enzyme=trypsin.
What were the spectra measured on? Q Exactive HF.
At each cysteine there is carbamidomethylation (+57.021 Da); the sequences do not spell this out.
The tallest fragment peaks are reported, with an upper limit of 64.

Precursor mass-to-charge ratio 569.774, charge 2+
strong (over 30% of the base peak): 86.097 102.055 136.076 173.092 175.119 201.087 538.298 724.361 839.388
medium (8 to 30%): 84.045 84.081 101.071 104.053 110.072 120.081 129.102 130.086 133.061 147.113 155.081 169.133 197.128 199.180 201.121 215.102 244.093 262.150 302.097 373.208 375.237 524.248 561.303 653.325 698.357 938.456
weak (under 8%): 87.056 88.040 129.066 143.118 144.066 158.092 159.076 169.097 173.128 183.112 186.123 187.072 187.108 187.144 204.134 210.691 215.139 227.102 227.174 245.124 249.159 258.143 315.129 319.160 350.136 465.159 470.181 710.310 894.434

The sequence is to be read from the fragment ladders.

The precursor ion at m/z 569.774 carries charge 2+, so its neutral mass is 1137.533 Da.

y series, read from the C-terminus, starting from water plus a proton (19.018):
y1 175.119: +156.101 = R
y2 262.150: +87.031 = S
y3 375.237: +113.087 = L/I
y4 538.298: +163.061 = Y
y5 653.325: +115.027 = D
y6 724.361: +71.036 = A
y7 839.388: +115.027 = D
y8 938.456: +99.068 = V
MH+ - last y ion: 200.08 = tentatively A + E, order unknown

Result: <gap 200.08>VDADYLSR, incomplete where a mass is shown. I and L are not distinguished.

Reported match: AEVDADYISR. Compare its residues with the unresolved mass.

200.08 = AE (calculated 200.080)
Whole peptide: calculated 1137.530 Da, measured 1137.533.

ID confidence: 99%
Labelled peaks:
- immonium E-H2O, 84.045
- immonium L/I, 86.097
- immonium D, 88.040
- immonium E, 102.055
- immonium Y, 136.076
- y1-NH3, 158.092
- internal-DA-CO, 159.076
- a2, 173.092
- y1, 175.119
- internal-DA, 187.072
- internal-VD-CO, 187.108
- b2, 201.087
- internal-VD, 215.102
- y2-NH3, 245.124
- y2, 262.150
- internal-DAD, 302.097
- internal-ADY, 350.136
- y3, 375.237
- internal-DADY, 465.159
- y4, 538.298
- y5, 653.325
- y6, 724.361
- y7, 839.388
- y8, 938.456